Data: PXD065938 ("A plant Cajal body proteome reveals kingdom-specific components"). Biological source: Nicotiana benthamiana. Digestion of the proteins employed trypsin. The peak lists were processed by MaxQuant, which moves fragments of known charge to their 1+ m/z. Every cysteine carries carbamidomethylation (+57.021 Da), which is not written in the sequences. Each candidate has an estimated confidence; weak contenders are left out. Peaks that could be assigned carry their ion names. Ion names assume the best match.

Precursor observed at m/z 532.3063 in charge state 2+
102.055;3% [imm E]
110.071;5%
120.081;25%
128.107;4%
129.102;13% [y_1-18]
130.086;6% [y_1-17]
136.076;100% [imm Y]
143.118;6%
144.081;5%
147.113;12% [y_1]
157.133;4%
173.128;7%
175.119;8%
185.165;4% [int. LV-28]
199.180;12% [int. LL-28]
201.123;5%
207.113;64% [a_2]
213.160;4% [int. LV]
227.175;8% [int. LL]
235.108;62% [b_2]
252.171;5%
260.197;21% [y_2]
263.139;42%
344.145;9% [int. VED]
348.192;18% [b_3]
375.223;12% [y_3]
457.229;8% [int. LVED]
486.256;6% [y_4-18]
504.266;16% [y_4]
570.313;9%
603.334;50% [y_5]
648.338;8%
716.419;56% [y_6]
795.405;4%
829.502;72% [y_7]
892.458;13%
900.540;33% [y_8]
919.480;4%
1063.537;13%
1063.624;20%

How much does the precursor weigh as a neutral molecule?
1062.598 Da, where the mass equals 2 times (m/z − 1.00728).

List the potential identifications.
YALLVEDLK
Confidence in the match: confident, 99%
Other contenders: none in contention

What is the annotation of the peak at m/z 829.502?
That's y_7 at m/z 829.502, in other words the last 7 residues (LLVEDLK), charge 1+.